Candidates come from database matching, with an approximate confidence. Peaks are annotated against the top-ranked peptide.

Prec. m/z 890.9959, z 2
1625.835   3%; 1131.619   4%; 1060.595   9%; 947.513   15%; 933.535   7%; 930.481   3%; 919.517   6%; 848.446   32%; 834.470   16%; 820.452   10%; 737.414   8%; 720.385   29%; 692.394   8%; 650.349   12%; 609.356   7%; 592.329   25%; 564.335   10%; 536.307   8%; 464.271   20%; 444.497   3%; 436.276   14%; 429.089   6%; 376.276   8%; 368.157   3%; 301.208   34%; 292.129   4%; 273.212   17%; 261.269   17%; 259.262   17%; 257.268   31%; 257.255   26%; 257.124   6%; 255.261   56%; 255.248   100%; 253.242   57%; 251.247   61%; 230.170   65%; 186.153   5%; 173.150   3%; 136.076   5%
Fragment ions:
376.276  y1
536.307  y2
650.349  y3
834.470  y5
933.535  y6
301.208  b1
464.271  b2
592.329  b3
720.385  b4
848.446  b5
947.513  b6
1060.595  b7
930.481  b6-NH3
273.212  a1
436.276  a2
564.335  a3
692.394  a4
820.452  a5
919.517  a6
136.076  imm. Y
230.170  whole tag
Hits: {"(+229.16)-AYQQQVLANC(+57.02)K(+229.16)": "high"}
Monoisotopic mass: 1779.9707 Da
Precursor mass error: +3.7 ppm
Explained intensity: 46%
Bond coverage: 10 of 10
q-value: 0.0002
Taxon: Cyprinodon variegatus
Residues the ladder does not order: none

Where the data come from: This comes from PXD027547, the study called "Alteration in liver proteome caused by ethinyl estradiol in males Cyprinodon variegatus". Species: Cyprinodon variegatus. The study asks how the synthetic estrogen ethinyl estradiol changes the liver proteome of adult male sheepshead minnow. Fish were exposed to 100 ng/L ethinyl estradiol or a DMSO solvent control for 7 days. Five pools per treatment, each of three fish, were labelled in one TMT10-plex set and split into 8 fractions. The sample: run type: fraction series; material: liver; sex: male; TMT mix: 5 ethinyl estradiol 100 ng/L pools and 5 solvent control (DMSO) pools; time: 7 days exposure. Protein cleavage by trypsin. Analysis was carried out on LTQ Orbitrap Elite.